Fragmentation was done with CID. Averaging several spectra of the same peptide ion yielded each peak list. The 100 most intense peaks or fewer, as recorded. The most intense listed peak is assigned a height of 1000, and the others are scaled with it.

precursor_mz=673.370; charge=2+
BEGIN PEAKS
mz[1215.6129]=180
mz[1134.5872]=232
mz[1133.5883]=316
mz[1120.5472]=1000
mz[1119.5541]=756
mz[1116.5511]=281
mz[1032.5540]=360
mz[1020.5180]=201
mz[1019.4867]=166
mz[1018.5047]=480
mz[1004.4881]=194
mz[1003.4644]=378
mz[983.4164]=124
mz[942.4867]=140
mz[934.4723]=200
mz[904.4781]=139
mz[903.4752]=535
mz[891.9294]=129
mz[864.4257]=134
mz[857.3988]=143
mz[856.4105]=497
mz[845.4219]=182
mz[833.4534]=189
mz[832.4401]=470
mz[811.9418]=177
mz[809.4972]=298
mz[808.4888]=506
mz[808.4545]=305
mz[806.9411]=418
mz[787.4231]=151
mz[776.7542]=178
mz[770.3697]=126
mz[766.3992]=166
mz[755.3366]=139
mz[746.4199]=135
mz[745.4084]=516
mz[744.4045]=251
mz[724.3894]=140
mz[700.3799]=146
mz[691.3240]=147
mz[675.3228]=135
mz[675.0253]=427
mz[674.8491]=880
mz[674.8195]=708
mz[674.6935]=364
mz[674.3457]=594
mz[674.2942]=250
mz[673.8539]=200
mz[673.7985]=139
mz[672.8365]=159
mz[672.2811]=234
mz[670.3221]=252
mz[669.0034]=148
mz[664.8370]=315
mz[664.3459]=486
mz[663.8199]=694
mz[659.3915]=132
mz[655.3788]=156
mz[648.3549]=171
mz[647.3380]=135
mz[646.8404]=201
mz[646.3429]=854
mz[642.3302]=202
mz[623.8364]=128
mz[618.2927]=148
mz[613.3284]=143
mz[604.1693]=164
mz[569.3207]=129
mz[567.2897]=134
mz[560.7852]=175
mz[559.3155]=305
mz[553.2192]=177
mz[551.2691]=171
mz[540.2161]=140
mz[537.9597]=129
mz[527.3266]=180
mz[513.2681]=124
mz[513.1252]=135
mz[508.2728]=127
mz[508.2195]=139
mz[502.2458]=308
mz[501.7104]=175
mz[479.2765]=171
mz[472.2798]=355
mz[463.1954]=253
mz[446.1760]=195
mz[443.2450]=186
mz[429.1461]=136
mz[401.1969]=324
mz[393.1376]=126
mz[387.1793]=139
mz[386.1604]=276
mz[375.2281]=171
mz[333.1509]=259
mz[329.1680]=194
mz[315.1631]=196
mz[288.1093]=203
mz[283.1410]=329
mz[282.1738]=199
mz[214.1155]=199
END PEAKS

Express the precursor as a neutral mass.
It is 1344.725 Da, since (m/z − 1.00728) × 2 gives that value.

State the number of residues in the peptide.
13 residues long.

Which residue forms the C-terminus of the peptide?
Arginine, R.

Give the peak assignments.
375.2281: y3, 472.2798: y4, 559.3155: y5, 646.3429: y6, 745.4084: y7, 832.4401: y8, 903.4752: y9, 1018.5047: y10, 1119.5541: y11, 443.2450: b4, 700.3799: b7, 787.4231: b8, 315.1631: y6-NH3++, 551.2691: y11-H2O++, 1215.6129: y12-NH3, 664.3459: precursor-H2O++, 664.8370: precursor-NH3++, 401.1969: internal ITDA, 647.3380: y6 iso1, 746.4199: y7 iso1, 833.4534: y8 iso1, 904.4781: y9 iso1, 1120.5472: y11 iso1

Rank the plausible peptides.
LITDASVSSPISR - confident

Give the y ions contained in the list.
y3, y4, y5, y6, y7, y8, y9, y10 and y11.

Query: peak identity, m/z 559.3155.
It is y5 at m/z 559.3155: the last 5 residues (SPISR), charge 1+.

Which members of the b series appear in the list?
b4, b7 and b8.